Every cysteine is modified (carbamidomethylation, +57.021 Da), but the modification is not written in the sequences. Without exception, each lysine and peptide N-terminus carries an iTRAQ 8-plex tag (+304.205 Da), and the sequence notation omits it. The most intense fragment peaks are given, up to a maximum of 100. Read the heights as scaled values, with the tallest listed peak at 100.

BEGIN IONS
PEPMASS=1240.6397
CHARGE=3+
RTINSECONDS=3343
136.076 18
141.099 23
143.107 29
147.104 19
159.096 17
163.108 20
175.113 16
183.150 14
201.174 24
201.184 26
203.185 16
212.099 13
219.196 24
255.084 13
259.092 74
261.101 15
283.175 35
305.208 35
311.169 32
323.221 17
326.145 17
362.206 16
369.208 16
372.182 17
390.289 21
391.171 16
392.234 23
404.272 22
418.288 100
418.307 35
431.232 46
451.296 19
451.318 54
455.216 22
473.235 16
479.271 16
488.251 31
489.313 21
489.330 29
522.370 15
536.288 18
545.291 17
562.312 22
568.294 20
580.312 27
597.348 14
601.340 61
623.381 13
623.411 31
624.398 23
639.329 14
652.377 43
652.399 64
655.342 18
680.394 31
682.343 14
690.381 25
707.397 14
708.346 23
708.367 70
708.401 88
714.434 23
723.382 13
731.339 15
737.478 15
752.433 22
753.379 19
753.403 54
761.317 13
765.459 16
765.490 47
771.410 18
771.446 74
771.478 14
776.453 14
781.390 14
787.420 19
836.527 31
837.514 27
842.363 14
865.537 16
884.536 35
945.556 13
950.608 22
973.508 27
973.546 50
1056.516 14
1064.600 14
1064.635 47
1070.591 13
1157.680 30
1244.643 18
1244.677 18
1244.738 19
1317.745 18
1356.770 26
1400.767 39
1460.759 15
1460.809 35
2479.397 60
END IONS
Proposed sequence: SSTQPPAPLYNPGGVFSADEGVSSWIGLGIAANR (confidence 90%)
Molecular formula: C159[13C]7H255N44[15N]O52
Precursor mass error: +2.0 ppm
Neutral mass: 3718.897 Da
Residues whose order the peaks leave open: S1-S2, T3-A7, L9-N11, P12-E20, G21-V22, S23-W25, G29-I30, A31-R34
What each peak is: {"431.232": "y(4)", "601.340": "y(6) +GI", "714.434": "y(7) +L", "771.446": "y(8) +G", "884.536": "y(9) +I", "1244.677": "y(12) +SSW", "1400.767": "y(14) +GV", "479.271": "b(2) +SS", "973.508": "b(7)", "1070.591": "b(8) +P", "1460.759": "b(11) +LYN", "562.312": "b(3)-H2O", "690.381": "b(4)-H2O", "787.420": "b(5)-H2O", "136.076": "immonium Y"}

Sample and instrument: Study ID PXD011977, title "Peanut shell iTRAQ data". The material is from Arachis hypogaea. The sample: run type: fraction series; material: shell; extract: high-pH reversed-phase peptide fraction; itraq channels: mixed treatment conditions. Peptides were produced with trypsin as the protease. Acquisition instrument: TripleTOF 5600.